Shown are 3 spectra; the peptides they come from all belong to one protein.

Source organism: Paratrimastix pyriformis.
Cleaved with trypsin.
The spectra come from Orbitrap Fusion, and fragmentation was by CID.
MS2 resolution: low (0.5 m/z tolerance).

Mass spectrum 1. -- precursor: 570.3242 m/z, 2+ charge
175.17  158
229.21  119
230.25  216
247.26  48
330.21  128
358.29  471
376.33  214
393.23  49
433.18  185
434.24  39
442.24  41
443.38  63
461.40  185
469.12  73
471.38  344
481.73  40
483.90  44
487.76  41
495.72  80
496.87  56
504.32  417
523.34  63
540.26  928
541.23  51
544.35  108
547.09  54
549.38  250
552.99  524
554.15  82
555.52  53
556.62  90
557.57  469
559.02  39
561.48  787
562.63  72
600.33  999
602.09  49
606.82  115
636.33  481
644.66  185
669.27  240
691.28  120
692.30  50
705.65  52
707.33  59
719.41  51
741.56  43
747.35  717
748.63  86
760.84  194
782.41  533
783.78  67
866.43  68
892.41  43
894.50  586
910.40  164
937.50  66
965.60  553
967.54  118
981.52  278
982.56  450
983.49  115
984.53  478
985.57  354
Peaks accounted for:
ion	m/z
y1 +R	175.17
y3 +FA	393.23
y4 +F	540.26
y5 +E	669.27
y6 +I	782.41
b1 +[TMT6plex]-Q	358.29
b2 +I	471.38
b3 +E	600.33
b4 +F	747.35
b5 +F	894.50
b6 +A	965.60
y2-NH3	229.21
y3-NH3	376.33
y4-NH3	523.34
a1	330.21
a2	443.38
a4	719.41
a5	866.43
a6	937.50
prec-H2O^2	561.48
y4 M+1	541.23
Proposed sequence: [TMT6plex]-QIEFFAR
Est. probability: 0.99

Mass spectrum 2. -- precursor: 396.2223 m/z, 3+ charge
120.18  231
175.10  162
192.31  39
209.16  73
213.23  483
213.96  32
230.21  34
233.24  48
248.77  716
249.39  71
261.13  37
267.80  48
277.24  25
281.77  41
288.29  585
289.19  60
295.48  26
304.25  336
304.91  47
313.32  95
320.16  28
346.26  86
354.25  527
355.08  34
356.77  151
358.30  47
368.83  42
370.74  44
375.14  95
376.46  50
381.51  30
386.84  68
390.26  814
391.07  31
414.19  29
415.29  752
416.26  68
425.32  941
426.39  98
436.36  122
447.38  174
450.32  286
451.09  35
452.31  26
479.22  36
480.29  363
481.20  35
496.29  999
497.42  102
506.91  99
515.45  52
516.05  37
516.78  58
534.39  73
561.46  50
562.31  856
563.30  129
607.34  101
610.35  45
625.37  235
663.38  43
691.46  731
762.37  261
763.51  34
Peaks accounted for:
ion	m/z
y1 +R	175.10
y2 +I	288.29
y3 +H	425.32
y3^2	213.23
y4 +A	496.29
y4^2	248.77
y5 +E	625.37
y5^2	313.32
y6^2 +F	386.84
b2 +[TMT6plex]-AG	358.30
b4 +GF	562.31
b4^2	281.77
b5 +E	691.46
b5^2	346.26
b6 +A	762.37
b7^2 +H	450.32
b8^2 +I	506.91
y5-H2O	607.34
b3 or y7^2	415.29
prec-H2O^3	390.26
immonium F	120.18
y3 M+1	426.39
y4 M+1	497.42
b4 M+1	563.30
b6 M+1	763.51
Proposed sequence: [TMT6plex]-AGGFEAHIR
Est. probability: 0.99

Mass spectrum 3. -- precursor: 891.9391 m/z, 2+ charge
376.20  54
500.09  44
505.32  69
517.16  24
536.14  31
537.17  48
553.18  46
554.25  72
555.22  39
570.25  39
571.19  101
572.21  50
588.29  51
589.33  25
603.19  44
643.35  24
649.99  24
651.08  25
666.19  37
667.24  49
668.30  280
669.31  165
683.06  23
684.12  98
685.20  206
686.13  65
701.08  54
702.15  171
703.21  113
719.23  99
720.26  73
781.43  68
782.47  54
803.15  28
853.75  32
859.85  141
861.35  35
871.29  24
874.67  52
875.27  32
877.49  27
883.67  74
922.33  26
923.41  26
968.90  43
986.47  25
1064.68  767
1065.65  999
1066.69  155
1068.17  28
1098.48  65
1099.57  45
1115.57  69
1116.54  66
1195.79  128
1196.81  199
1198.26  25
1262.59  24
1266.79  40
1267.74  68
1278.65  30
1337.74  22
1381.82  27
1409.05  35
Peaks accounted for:
ion	m/z
y1 +K[TMT6plex]	376.20
y2 +E	505.32
y3 +Y	668.30
y4 +I	781.43
y6 +PW	1064.68
y7 +M	1195.79
y8 +A	1266.79
b5	517.16
b6 +A	588.29
b7 +M	719.23
b10 +PWI	1115.57
b11 +Y	1278.65
b5-NH3	500.09
b6-H2O	570.25
b6-NH3	571.19
b7-NH3	702.15
b10-NH3	1098.48
b6-NH3 M+1	572.21
b6 M+1	589.33
b10-NH3 M+1	1099.57
Proposed sequence: SSNNNAMPWIYEK[TMT6plex]
Est. probability: 0.99

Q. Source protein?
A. Aminoacyl-histidine dipeptidase (PAPYR_4967, A0ABQ8UIW2).

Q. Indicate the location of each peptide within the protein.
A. AGGFEAHIR (189-197), QIEFFAR (372-378), SSNNNAMPWIYEK (379-391).

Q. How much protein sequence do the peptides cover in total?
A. The covered part amounts to 29 of 497 residues (6%).